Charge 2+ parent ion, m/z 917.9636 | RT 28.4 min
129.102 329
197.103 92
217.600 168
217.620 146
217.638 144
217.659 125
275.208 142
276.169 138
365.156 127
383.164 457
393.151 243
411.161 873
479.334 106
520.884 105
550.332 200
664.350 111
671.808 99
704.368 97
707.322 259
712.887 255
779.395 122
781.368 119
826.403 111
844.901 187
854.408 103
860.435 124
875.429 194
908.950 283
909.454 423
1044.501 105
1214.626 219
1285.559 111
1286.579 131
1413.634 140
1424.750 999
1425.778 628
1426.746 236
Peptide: DASHPLGLQHNDGAFKK, 99%
Mods: none | Elemental formula: C80H123N25O25 | Error: +0.2 ppm | Share of listed intensity explained: 70% | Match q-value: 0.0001 | Organism: Mus musculus | Neutral mass: 1833.913 Da | Order taken from the database: A2-H4, G7-L8, Q9-H10, N11-D12
Marked peaks: 129.10 is y1-H2O | 275.21 is y2 | 276.17 is internal FK | 383.16 is a4 | 393.15 is b4-H2O | 411.16 is b4 | 550.33 is y5 | 664.35 is y12++ | 671.81 is b13++ | 704.37 is y13-NH3++ | 707.32 is b14++ | 712.89 is y13++ | 779.40 is y7 | 844.90 is b16++ | 860.44 is y16++ | 908.95 is parent-H2O++ | 909.45 is parent-NH3++ | 1044.50 is y9 | 1214.63 is y11 | 1285.56 is b12 | 1413.63 is b14 | 1424.75 is y13

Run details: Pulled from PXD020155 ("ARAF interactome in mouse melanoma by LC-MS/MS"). The biological source of the sample is Mus musculus. Experimental condition: strain: NRAS-mutated mouse melanoma cells; material: cultured melanoma cells; medium: HAM F-12 with 10% fetal bovine serum; extract: anti-ARAF immunoprecipitation, on-bead tryptic digest. Digestion of the proteins employed trypsin. Acquisition: HCD on Q Exactive HF-X.